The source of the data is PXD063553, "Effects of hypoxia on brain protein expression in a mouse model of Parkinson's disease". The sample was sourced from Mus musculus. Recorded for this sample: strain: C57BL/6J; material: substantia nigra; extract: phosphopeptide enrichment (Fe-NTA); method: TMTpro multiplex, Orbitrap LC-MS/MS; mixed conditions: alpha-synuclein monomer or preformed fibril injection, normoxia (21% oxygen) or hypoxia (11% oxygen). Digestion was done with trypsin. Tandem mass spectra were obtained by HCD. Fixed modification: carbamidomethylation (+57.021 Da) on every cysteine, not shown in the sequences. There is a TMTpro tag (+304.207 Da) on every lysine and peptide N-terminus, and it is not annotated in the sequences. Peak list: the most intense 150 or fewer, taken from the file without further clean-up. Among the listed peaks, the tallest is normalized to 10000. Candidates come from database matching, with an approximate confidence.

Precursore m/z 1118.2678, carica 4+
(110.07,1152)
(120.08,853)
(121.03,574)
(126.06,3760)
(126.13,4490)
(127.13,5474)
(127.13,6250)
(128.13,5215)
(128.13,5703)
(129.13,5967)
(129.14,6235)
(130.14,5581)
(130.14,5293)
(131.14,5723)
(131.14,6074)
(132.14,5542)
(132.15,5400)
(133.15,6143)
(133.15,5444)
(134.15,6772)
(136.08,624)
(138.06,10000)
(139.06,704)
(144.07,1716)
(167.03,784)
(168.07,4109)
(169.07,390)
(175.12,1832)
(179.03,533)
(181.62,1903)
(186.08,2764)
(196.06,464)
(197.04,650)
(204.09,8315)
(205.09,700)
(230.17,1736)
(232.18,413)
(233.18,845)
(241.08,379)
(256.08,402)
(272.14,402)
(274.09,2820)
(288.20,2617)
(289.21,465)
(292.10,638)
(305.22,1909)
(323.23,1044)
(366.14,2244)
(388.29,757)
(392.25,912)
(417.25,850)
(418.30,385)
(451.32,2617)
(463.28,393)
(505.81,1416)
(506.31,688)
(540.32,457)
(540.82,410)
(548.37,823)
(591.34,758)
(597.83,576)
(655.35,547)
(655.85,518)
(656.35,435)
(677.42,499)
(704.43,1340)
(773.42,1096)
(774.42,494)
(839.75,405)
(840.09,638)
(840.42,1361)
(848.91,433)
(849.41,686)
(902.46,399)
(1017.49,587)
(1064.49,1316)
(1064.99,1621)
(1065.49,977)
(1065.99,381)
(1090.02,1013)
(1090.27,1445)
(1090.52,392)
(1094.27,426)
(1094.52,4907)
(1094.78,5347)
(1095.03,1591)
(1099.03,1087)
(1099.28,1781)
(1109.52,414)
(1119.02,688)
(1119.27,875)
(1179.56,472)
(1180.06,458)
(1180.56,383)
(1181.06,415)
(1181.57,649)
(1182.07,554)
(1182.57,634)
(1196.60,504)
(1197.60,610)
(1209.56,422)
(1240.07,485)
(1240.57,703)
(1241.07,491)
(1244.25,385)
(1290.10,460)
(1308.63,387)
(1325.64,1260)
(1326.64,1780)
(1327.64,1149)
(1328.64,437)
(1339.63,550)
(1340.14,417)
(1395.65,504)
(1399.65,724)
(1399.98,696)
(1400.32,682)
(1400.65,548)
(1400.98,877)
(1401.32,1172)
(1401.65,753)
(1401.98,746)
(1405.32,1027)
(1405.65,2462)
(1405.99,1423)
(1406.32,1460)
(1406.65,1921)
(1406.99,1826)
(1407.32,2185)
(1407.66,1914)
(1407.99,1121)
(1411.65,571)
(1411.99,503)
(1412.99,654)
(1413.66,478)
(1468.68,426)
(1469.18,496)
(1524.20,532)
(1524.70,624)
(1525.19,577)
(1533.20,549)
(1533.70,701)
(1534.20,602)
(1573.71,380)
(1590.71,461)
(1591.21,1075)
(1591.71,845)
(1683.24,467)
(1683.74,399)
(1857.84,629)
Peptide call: SAKDS[Phospho]DDEEEVVHVDRDHFMDEFFEQVEEIR
Confidence: 99%
Elemental formula: C177[13C]14H288N45[15N]4O70PS
Monoisotopic mass: 4469.0292 Da
Error: +2.9 ppm
Intensity explained: 48%
Source protein: Syntaxin-1B (Stx1b, P61264)
Position in protein: 10-40
Protein's organism: Mus musculus
Ions assigned: 110.07 (imm. H) | 120.08 (imm. F) | 126.13 (reporter ion) | 127.13 (reporter ion) | 127.13 (reporter ion) | 128.13 (reporter ion) | 128.13 (reporter ion) | 129.13 (reporter ion) | 129.14 (reporter ion) | 130.14 (reporter ion) | 130.14 (reporter ion) | 131.14 (reporter ion) | 131.14 (reporter ion) | 132.14 (reporter ion) | 132.15 (reporter ion) | 133.15 (reporter ion) | 133.15 (reporter ion) | 134.15 (reporter ion) | 175.12 (y1) | 288.20 (y2) | 289.21 (y2 isotope) | 305.22 (tag ion) | 392.25 (b1) | 417.25 (y3) | 463.28 (b2) | 505.81 (b4++) | 506.31 (b4++ isotope) | 540.32 (b5-H3PO4++) | 540.82 (b5-H3PO4++ isotope) | 597.83 (b6-H3PO4++) | 655.35 (b7-H3PO4++) | 655.85 (b7-H3PO4++ isotope) | 656.35 (b7-H3PO4++ 2nd isotope) | 773.42 (y6) | 774.42 (y6 isotope) | 848.91 (b10-H3PO4++) | 849.41 (b10-H3PO4++ isotope) | 902.46 (y7) | 1196.60 (y9) | 1197.60 (y9 isotope) | 1325.64 (y10) | 1326.64 (y10 isotope) | 1327.64 (y10 2nd isotope) | 1328.64 (y10 3rd isotope)